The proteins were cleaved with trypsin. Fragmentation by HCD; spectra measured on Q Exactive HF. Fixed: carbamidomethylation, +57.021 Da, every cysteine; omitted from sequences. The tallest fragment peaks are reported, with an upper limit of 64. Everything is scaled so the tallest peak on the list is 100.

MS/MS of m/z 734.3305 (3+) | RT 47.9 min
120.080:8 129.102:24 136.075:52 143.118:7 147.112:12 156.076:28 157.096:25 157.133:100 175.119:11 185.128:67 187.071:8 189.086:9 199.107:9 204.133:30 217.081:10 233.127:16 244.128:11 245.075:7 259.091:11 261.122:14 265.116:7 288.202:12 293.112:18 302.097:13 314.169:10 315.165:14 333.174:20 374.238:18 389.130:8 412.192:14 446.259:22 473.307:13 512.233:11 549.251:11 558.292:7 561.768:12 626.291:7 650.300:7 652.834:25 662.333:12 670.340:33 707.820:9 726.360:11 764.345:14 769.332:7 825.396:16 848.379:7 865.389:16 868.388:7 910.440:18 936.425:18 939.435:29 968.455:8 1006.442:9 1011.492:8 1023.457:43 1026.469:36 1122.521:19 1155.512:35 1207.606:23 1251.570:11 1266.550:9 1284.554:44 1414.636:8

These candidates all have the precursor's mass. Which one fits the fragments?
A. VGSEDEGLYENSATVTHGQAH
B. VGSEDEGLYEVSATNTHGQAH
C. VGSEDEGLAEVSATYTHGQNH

B, peptide VGSEDEGLYEVSATNTHGQAH.

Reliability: 0.99
Peak assignments:
y1	156.076
y4	412.192
y5	549.251
y6	650.300
y7	764.345
y8	865.389
y9	936.425
y10	1023.457
y10++	512.233
y11	1122.521
y11++	561.768
y12	1251.570
y12++	626.291
y13	1414.636
y13++	707.820
b2	157.096
b3	244.128
y10-NH3	1006.442
b8-H2O	769.332
a2	129.102
internal DEG	302.097
internal GSED	389.130
Imm-Y	136.075